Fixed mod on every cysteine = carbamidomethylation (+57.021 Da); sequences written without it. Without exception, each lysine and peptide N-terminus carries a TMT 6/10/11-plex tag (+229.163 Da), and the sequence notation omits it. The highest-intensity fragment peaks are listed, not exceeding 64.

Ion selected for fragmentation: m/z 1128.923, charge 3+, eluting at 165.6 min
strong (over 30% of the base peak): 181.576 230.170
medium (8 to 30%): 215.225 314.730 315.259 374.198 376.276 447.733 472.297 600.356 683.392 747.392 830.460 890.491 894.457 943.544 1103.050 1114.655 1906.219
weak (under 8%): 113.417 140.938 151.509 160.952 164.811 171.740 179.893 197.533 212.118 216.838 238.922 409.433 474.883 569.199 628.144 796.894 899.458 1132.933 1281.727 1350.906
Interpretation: LEQM[Oxidation]FLVALADTVATTSTELDENRDK, 0.60
Observed mass: 3383.747 Da
Labelled peaks: 230.17 (cleaved tag) | 315.26 (a1) | 376.28 (y1) | 472.30 (b2) | 600.36 (b3) | 683.39 (b4-CH4SO) | 747.39 (b4) | 830.46 (b5-CH4SO) | 890.49 (y5) | 894.46 (b5) | 943.54 (b6-CH4SO)

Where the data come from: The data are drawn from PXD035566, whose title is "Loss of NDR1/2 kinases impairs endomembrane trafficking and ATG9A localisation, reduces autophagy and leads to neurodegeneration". The biological material was derived from Mus musculus. Recorded for this sample: strain: C57BL/6J background; material: hippocampus; time: postnatal day 20; extract: total proteome (phospho-enrichment flow-through), high-pH reversed-phase fraction; tmt mix: 5 control and 5 Ndr1/2 double knockout hippocampi; fraction: high-pH fraction 4. enzyme=trypsin. Instrument = Orbitrap Eclipse; fragmentation = HCD.